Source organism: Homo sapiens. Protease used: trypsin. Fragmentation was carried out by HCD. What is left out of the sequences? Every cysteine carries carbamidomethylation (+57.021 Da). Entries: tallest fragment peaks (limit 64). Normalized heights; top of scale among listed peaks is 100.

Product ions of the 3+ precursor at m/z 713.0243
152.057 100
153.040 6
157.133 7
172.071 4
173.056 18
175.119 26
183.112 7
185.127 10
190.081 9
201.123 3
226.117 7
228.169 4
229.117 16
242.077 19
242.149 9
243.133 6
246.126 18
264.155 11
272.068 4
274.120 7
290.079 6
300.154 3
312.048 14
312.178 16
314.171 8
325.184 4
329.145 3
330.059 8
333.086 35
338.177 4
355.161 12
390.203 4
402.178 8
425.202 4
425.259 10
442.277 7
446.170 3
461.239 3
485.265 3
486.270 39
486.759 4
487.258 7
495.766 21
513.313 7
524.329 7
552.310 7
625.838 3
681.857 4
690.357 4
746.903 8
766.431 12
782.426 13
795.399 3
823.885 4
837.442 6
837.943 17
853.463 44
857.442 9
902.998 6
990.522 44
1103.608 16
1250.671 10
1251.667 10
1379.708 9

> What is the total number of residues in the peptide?
The peptide is 17 residues long.

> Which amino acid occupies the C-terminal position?
Arginine, written R.

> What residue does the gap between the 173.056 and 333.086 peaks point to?
They sit 160.030 apart, and that matches cysteine (C) with carbamidomethylation (residue mass 160.031).

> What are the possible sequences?
[Carbamyl]-ECLQALEFLHSNQVIHR
Probability: 99%

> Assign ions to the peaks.
175.119 y1, 312.178 y2, 425.259 y3, 524.329 y4, 766.431 y6, 853.463 y7, 990.522 y8, 495.766 y8²⁺, 1103.608 y9, 552.310 y9²⁺, 1250.671 y10, 625.838 y10²⁺, 1379.708 y11, 690.357 y11²⁺, 746.903 y12²⁺, 782.426 y13²⁺, 902.998 y15²⁺, 173.056 b1, 333.086 b2, 446.170 b3, 486.759 y8-H2O²⁺, 487.258 y8-NH3²⁺, 681.857 y11-NH3²⁺, 837.442 y14-H2O²⁺, 837.943 y14-NH3²⁺, 157.133 int AL-CO, 185.127 int AL, 242.149 int LQ, 243.133 int LE, 246.126 int CL-CO, 274.120 int CL, 314.171 int ALE, 390.203 int LEF, 402.178 int CLQ, 461.239 int ALEF, 1251.667 y10 iso1

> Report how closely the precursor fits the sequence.
The deviation from the calculated m/z of 713.0251 is -1.1 ppm.